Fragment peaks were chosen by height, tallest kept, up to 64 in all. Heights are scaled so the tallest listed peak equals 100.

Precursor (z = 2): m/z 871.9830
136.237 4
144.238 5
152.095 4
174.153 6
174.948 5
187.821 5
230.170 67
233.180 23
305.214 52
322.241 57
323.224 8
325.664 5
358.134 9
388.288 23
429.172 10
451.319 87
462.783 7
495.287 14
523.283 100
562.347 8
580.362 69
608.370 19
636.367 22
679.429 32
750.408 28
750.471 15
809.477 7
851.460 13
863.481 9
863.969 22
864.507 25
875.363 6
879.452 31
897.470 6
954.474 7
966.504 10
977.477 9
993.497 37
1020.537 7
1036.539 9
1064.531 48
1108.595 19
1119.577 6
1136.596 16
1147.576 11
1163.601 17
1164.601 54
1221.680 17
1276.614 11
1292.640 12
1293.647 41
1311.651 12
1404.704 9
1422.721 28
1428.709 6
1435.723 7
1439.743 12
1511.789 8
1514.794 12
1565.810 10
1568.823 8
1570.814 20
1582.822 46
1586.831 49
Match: [TMTpro]-W[Dioxidation]LNENAVEK[TMTpro]
Assignment confidence: 0.90
Also possible: none in contention
Molecular formula: C65[13C]14H125N15[15N]4O24 | Monoisotopic mass: 1741.9496 Da | Error: +1.1 ppm | Cleavages seen: 8 of 8 | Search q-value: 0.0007 | Order not fixed by the main ion series: none
Peak assignments:
451.319 → y1+
580.362 → y2+
679.429 → y3+
750.471 → y4+
864.507 → y5+
523.283 → b1+
636.367 → b2+
750.408 → b3+
879.452 → b4+
993.497 → b5+
1064.531 → b6+
1163.601 → b7+
1292.640 → b8+
562.347 → y2-H2O+
495.287 → a1+
608.370 → a2+
851.460 → a4+
1036.539 → a6+
358.134 → internal NEN
429.172 → internal NENA
305.214 → tag ion

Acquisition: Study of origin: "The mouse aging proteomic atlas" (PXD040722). Species: Mus musculus. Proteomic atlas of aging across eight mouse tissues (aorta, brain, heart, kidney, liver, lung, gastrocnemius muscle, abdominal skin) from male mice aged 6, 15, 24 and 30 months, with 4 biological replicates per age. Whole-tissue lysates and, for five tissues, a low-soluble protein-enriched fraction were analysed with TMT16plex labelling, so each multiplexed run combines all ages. The sample: strain: C57BL/6J; genotype: wild type; mixed in run: ages 6, 15, 24 and 30 months. Proteins were digested with trypsin. Acquisition was done on Orbitrap Fusion Lumos.